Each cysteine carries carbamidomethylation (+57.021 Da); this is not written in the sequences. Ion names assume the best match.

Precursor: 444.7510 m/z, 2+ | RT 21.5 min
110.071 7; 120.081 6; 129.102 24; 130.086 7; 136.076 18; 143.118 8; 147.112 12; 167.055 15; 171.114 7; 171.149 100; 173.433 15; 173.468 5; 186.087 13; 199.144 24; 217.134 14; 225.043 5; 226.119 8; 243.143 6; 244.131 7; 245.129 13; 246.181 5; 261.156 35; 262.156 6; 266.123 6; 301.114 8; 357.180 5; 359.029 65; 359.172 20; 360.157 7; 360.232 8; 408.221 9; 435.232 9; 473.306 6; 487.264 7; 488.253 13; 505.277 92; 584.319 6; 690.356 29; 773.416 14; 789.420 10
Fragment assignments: 147.11 is y1; 261.16 is y2; 408.22 is y3; 505.28 is y4; 690.36 is y6; 789.42 is y7; 199.14 is b2; 129.10 is y1-H2O; 130.09 is y1-NH3; 243.14 is y2-H2O; 244.13 is y2-NH3; 487.26 is y4-H2O; 488.25 is y4-NH3; 171.15 is a2; 186.09 is GQ internal; 217.13 is PF-CO internal; 226.12 is QP internal; 245.13 is PF internal; 359.17 is PFN internal; 120.08 is imm(F)
Proposed peptides:
- VVGQPFNK	0.99
Formula: C41H65N11O11
Intensity explained: 67%
Residues whose order the peaks leave open: G3-Q4

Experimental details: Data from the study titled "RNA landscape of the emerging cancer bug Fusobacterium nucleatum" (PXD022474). Species of origin: Fusobacterium nucleatum subsp. nucleatum ATCC 23726. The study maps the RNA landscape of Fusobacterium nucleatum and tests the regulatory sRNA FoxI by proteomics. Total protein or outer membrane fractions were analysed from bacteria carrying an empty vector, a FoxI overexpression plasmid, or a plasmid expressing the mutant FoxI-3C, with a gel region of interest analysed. Recorded for this sample: strain: ATCC 23726. Protease for the digest: trypsin. Which instrument and fragmentation? Orbitrap Fusion and HCD.